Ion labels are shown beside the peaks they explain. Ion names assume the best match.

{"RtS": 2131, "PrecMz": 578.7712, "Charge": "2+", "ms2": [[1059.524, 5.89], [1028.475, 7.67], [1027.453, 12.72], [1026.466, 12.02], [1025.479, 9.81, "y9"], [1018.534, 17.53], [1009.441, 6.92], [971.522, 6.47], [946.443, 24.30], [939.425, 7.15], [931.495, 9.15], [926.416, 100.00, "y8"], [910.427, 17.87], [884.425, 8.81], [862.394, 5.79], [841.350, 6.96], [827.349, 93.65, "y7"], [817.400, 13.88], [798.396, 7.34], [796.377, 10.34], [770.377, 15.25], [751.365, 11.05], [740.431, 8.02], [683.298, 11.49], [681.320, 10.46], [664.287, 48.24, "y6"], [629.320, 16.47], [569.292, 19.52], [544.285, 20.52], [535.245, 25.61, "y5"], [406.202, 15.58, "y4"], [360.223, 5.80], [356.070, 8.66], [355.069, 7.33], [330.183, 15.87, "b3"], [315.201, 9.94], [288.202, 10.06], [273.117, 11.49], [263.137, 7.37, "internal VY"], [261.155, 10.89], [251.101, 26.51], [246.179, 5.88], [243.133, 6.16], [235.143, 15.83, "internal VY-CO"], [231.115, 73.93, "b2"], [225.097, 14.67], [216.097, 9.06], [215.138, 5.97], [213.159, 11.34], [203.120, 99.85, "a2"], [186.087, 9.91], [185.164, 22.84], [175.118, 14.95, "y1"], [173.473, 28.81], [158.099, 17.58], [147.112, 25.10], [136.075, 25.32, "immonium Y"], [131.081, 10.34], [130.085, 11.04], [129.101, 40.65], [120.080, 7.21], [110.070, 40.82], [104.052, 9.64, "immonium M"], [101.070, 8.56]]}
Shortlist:
#1 MVVYEEGSSR | near certain
Explained intensity: 46% | Bonds covered: 7 of 9 | Precursor neutral mass: 1155.528 Da | Stretches of unproven order: G7-S9

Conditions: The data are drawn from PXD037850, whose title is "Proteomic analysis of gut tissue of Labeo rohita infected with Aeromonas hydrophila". The specimen is from Labeo rohita. Recorded for this sample: material: intestine tissue; treatment: vehicle (PBS injection); time: 48 hours post infection. Digestion: trypsin. Recorded with HCD fragmentation (instrument: Orbitrap Fusion).